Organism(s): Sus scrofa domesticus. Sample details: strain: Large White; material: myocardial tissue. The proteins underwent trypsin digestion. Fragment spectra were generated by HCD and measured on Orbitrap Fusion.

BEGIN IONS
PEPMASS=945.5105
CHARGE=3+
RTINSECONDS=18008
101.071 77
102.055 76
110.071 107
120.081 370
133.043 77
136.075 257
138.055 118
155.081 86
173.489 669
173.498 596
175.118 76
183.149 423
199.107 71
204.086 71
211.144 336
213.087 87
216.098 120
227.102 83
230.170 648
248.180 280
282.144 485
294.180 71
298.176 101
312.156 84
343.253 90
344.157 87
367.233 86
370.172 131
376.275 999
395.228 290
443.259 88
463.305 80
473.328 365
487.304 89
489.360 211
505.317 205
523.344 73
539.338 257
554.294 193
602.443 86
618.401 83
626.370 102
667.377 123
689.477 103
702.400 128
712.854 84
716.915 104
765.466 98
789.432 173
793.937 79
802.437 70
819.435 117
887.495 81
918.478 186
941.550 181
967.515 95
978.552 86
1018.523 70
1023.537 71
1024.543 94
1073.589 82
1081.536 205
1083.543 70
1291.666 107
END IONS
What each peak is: 376.275 y1 +K[+229.1629] | 539.338 y2 +Y | 702.400 y3 +Y | 789.432 y4 +S | 918.478 y5 +E | 1081.536 y6 +Y | 1291.666 y8 +PL | 282.144 b3 +[+42.0106]-AAP | 395.228 b4 +L | 367.233 a4 | 298.176 internal-PLS | 344.157 internal-SQQ | 370.172 internal-PTGN | 554.294 internal-PLSQQ | 667.377 internal-PLSQQI | 101.071 imm Q | 102.055 imm E | 136.075 imm Y | 230.170 cleaved tag
Peptide: [+42.0106]-AAPLIPLSQQIPTGNPLYESYYK[+229.1629]
How sure: highly likely
Formula: C130[13C]4H205N28[15N]O38; Monoisotopic mass: 2833.5105 Da; Share of listed intensity explained: 41%